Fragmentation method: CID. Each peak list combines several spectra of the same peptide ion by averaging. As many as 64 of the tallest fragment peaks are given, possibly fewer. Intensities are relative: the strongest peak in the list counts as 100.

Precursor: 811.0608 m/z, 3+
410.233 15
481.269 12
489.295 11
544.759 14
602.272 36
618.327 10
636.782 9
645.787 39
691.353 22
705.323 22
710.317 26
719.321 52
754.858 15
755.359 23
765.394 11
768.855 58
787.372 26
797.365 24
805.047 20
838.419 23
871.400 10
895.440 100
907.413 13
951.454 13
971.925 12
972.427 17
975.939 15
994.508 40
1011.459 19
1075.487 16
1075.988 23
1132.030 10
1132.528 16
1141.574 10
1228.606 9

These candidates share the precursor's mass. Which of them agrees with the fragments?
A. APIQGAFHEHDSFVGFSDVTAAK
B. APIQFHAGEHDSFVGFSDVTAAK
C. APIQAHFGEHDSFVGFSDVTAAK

Option C. The b and y ion matches total 19 for A, 20 for B and 24 for C.

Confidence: 99%
Matched peaks: y5 = 489.295; y7 +SD = 691.353; y8 +F = 838.419; y9 +G = 895.440; y10 +V = 994.508; y11 +F = 1141.574; y12 +S = 1228.606; y17(2+) = 907.413; y18(2+) +H = 975.939; y19(2+) +A = 1011.459; y20(2+) +Q = 1075.487; y21(2+) +I = 1132.030; y22(3+) +P = 787.372; b4 = 410.233; b5 +A = 481.269; b6 +H = 618.327; b7 +F = 765.394; b9 +GE = 951.454; b10(2+) +H = 544.759; b11(2+) +D = 602.272; b12(2+) +S = 645.787; b13(2+) +F = 719.321; b14(2+) +V = 768.855; b15(2+) +G = 797.365; b18(2+) +FSD = 971.925; b12-H2O(2+) = 636.782; b13-H2O(2+) = 710.317; prec-H2O(3+) = 805.047; b18(2+) isotope = 972.427; y20(2+) isotope = 1075.988; y21(2+) isotope = 1132.528